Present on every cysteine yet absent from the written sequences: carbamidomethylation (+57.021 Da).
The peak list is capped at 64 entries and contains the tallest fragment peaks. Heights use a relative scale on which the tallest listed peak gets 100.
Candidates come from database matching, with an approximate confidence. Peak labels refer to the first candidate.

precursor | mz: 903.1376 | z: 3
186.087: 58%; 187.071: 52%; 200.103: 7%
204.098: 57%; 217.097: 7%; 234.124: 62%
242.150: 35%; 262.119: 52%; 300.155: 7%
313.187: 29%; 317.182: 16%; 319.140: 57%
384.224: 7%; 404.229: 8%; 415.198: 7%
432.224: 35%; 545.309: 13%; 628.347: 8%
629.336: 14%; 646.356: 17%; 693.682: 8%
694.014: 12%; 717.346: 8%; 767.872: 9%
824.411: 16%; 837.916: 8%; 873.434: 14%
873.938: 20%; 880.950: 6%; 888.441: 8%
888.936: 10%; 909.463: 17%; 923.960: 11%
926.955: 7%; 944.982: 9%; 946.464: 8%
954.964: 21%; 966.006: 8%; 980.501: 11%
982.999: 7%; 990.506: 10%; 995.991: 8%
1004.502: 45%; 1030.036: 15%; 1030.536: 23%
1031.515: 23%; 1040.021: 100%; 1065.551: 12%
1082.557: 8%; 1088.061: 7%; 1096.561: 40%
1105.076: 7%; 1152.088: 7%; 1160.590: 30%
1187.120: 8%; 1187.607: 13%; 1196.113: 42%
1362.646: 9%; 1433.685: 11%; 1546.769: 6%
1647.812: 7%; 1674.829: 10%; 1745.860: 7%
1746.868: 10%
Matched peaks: 186.087 -> y2-H2O+ | 187.071 -> y2-NH3+ | 200.103 -> internal QA | 204.098 -> y2+ | 234.124 -> a2+ | 242.150 -> internal LQ | 262.119 -> b2+ | 300.155 -> y3-NH3+ | 313.187 -> internal ALQ | 317.182 -> y3+ | 319.140 -> b3+ | 384.224 -> internal ALQA | 404.229 -> a4+ | 415.198 -> b4-NH3+ | 432.224 -> b4+ | 545.309 -> b5+ | 628.347 -> b6-H2O+ | 629.336 -> b6-NH3+ | 646.356 -> b6+ | 954.964 -> b17++ | 982.999 -> y18++ | 995.991 -> b18-NH3++ | 1004.502 -> b18++ | 1031.515 -> y19++ | 1040.021 -> b19++ | 1096.561 -> b20++ | 1160.590 -> b21++ | 1196.113 -> b22++
Proposed sequence: NFGLLTPIEQHHAETYGVALQALQG
Probability: 98%
Next best: none
Modified residues: none
Molecular formula: C122H187N33O37
Calculated monoisotopic mass: 2706.3766 Da
Explained intensity: 70%
Bonds covered: 13 of 24
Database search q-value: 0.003
Order not fixed by the main ion series: N1-F2, I8-G17, Q24-G25

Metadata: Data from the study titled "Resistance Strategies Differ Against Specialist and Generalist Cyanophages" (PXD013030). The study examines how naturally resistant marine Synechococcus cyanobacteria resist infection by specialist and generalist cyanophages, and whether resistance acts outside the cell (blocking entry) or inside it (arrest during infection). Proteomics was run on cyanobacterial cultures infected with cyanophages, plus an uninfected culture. Conditions of this sample: organism: Synechococcus; treatment: cyanophage infection. Proteolytic enzyme: trypsin. Fragmentation was carried out by HCD, with Q Exactive as the instrument.